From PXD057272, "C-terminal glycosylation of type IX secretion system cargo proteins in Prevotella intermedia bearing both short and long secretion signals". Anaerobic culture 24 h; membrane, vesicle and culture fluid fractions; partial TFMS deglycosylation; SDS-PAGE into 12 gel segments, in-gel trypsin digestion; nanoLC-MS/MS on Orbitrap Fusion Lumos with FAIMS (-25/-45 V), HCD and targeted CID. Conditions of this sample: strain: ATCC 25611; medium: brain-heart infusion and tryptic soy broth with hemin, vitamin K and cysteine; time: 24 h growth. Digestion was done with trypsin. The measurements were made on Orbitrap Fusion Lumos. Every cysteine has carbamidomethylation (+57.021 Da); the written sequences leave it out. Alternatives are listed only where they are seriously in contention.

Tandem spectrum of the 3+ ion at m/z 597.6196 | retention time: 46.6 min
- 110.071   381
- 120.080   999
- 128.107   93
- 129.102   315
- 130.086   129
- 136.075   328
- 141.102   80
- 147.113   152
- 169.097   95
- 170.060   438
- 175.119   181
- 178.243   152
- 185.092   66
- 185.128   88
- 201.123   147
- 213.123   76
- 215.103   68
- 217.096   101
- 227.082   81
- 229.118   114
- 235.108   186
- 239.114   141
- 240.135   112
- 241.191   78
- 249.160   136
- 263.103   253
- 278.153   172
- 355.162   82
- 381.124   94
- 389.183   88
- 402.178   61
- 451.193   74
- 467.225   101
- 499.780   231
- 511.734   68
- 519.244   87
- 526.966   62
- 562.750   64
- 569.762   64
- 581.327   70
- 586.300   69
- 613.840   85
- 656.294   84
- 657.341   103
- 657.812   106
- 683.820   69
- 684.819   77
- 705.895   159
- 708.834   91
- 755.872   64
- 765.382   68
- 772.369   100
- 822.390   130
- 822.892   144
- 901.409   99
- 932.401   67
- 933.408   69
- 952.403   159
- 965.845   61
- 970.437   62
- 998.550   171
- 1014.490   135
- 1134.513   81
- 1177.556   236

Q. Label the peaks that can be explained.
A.
147.11: y1 +K
278.15: y2 +M
657.34: y5 +HIE
772.37: y6 +D
901.41: y7 +E
1014.49: y8 +I
1177.56: y9 +Y
657.81: y10^2+ +H
822.39: y13^2+ +DIT
263.10: b2 +FD
389.18: b6^2+
1134.51: b9 +IED
129.10: y1-H2O
130.09: y1-NH3
755.87: y12-H2O^2+
683.82: b11-H2O^2+
235.11: a2
201.12: DI-CO internal
229.12: DI internal
239.11: TH internal
402.18: THY internal
467.23: DITH internal
110.07: imm H
120.08: imm F
136.08: imm Y
822.89: y13^2+ isotope

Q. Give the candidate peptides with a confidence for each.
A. FDITHYIEDHIEMK
Confidence: very high, 99%
Also possible: n/a